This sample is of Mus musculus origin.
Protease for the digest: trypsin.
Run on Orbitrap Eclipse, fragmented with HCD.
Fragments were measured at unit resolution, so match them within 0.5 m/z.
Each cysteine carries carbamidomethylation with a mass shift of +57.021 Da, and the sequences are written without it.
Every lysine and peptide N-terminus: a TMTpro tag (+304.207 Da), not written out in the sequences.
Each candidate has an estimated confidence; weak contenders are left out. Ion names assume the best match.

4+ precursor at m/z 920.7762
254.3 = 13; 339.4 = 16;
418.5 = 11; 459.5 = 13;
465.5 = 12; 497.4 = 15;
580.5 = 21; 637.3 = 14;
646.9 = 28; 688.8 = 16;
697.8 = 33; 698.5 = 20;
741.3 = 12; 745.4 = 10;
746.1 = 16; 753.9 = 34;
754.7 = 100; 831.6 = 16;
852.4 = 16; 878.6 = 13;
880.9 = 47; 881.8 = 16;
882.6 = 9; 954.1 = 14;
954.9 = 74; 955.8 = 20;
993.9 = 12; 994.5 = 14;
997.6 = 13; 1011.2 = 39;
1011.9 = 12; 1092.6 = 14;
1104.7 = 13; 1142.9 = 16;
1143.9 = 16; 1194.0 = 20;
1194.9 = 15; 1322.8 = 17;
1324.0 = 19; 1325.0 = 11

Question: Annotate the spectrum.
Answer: 878.6 = y7, 993.9 = y8, 497.4 = y8^2, 1092.6 = y9, 1194.0 = y10, 1322.8 = y11, 418.5 = b1, 697.8 = b7^2, 753.9 = b8^2, 852.4 = b10^2, 880.9 = b11^2

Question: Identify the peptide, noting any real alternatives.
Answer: LIDVKDTLPVGFIPIQETVDTQEVVFR
Certainty: 0.99

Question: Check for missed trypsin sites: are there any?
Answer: The enzyme failed to cut after K5, giving a count of 1.

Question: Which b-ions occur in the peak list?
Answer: b1, b7, b8, b10 and b11.

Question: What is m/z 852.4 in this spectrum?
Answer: The ion b10^2 accounts for m/z 852.4: the first 10 residues (LIDVKDTLPV), charge 2+.

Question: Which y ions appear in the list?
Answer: y7, y8, y9, y10 and y11.